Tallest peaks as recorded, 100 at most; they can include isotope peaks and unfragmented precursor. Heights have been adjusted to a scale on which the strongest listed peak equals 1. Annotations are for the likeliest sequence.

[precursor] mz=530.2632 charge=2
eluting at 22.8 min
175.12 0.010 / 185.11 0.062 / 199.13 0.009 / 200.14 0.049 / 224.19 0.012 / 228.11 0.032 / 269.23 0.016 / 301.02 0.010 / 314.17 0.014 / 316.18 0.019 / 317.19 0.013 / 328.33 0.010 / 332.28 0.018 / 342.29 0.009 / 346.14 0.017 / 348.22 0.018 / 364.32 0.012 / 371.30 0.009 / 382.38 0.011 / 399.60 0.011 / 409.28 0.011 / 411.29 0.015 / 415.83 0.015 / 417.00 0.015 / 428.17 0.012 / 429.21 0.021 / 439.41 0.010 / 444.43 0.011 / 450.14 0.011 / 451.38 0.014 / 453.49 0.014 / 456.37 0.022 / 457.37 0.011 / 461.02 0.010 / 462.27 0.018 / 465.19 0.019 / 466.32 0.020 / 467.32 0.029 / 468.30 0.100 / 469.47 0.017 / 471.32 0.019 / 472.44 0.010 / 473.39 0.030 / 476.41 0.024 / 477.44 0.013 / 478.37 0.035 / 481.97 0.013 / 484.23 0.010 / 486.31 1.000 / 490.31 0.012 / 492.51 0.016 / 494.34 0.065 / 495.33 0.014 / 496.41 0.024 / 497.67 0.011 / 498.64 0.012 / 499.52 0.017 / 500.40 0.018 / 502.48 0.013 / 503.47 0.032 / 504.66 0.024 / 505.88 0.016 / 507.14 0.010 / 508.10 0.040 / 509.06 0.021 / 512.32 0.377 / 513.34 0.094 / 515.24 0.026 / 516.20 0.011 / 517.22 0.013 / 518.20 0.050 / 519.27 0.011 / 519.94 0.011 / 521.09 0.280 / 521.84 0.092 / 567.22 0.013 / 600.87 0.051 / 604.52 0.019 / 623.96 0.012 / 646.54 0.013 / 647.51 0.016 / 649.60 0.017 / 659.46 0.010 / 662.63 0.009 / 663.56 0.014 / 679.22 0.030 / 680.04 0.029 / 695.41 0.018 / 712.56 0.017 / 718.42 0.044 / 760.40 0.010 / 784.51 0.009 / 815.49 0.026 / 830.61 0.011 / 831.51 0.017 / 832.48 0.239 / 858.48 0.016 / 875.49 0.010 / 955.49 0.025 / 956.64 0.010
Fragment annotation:
185.11,y1
476.41,y3
718.42,y5
832.48,y6
473.39,y7++
228.11,b2
456.37,b4
815.49,y6-NH3
200.14,a2
521.09,precursor-H2O++
Best match: NINNQQYR[Label:13C(6)15N(4)]
Probability correct: 99%
Formula: C37[13C]6H68N12[15N]4O15
Calculated monoisotopic mass: 1058.5133 Da
Matched intensity: 21%
Bonds covered: 6 of 7
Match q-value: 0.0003
Protein match: Redoxin faimily protein NrdH (nrdH, A0A0H3KC34)
Species: Staphylococcus aureus
Precursor neutral mass: 1058.512 Da
Residues whose order the peaks leave open: Q6-Y7

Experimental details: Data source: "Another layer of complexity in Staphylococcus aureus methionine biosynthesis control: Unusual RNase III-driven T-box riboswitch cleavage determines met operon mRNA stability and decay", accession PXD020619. Sample from Staphylococcus aureus subsp. aureus str. Newman. The peptides result from digestion with trypsin. Ion dissociation was performed by CID. The fragment scans are low resolution (about ±0.5 m/z).